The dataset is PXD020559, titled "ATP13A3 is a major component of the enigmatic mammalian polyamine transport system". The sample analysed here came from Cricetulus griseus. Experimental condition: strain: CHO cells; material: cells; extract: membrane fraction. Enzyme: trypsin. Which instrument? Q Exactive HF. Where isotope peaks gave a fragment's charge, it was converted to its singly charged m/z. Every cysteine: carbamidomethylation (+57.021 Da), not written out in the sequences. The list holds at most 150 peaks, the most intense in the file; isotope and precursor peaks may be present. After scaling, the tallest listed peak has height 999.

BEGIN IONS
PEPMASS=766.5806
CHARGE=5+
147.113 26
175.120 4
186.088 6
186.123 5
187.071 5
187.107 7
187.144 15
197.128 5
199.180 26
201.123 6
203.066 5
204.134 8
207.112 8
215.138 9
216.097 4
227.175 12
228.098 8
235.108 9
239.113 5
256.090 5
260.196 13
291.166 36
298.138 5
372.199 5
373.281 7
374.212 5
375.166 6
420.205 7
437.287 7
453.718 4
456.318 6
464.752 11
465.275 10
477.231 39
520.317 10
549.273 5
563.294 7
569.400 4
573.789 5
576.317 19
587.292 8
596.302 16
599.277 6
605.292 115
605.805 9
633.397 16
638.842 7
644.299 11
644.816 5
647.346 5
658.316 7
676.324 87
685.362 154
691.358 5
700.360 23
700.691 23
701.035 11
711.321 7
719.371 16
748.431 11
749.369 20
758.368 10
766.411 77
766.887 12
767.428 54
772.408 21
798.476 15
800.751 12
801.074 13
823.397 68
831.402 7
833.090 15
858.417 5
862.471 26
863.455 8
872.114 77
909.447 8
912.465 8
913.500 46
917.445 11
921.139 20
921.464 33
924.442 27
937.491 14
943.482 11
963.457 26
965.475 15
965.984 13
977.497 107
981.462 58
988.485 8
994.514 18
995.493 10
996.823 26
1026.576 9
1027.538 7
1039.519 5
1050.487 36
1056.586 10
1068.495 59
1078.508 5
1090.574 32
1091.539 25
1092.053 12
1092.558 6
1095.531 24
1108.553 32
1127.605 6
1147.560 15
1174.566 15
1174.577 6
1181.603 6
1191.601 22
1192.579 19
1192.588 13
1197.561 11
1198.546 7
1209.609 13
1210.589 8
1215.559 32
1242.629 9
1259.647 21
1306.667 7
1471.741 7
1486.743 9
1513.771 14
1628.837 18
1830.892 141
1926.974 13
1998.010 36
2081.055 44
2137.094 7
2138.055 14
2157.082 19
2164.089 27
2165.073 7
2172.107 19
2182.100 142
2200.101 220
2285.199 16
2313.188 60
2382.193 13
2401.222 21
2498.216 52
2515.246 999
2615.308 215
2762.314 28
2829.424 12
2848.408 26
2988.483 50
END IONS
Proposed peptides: {"RNVLSDSRPASSSRPGASTATTISDVFSGTFAGAGESGK": "very high"}
Modified residues: none; Calculated monoisotopic mass: 3827.8674 Da; Matched intensity: 62%; Backbone bonds with an ion: 22 of 38; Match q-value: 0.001; Protein: Coronin (Coro1b, G3I3Z5); Location: 409-447; Organism: Cricetulus griseus
Peak identities: 147.113 -> y1, 186.088 -> internal-GAG, 186.123 -> y2-H2O, 187.071 -> internal-GE, 187.107 -> y2-NH3, 187.144 -> internal-TI-CO, 197.128 -> internal-TI-H2O, 201.123 -> internal-LS, 203.066 -> internal-SD, 204.134 -> y2, 207.112 -> internal-FS-CO, 215.138 -> internal-TI, 216.097 -> internal-GAS, 235.108 -> internal-FS, 291.166 -> y3, 420.205 -> y4, 453.718 -> y10-H2O 2+, 464.752 -> b8 2+, 477.231 -> y5, 599.277 -> y13-H2O 2+, 605.292 -> y7, 658.316 -> y8-H2O, 676.324 -> y8, 685.362 -> b6, 700.360 -> b21 3+, 700.691 -> b21 3+ 13C, 800.751 -> b24 3+, 823.397 -> y9, 872.114 -> b26 3+, 921.139 -> b27 3+, 924.442 -> y10, 963.457 -> y11-H2O, 981.462 -> y11, 1050.487 -> y12-H2O, 1068.495 -> y12, 1091.539 -> b22-H2O 2+, 1191.601 -> b24-H2O 2+, 1197.561 -> y13-H2O, 1198.546 -> y13-NH3, 1215.559 -> y13, 1513.771 -> b14, 1926.974 -> b19, 1998.010 -> b20, 2081.055 -> b21-H2O, 2172.107 -> a22, 2182.100 -> b22-H2O, 2200.101 -> b22, 2285.199 -> a23, 2313.188 -> b23, 2382.193 -> b24-H2O, 2498.216 -> b25-NH3, 2515.246 -> b25, 2848.408 -> b28, 2988.483 -> b30-H2O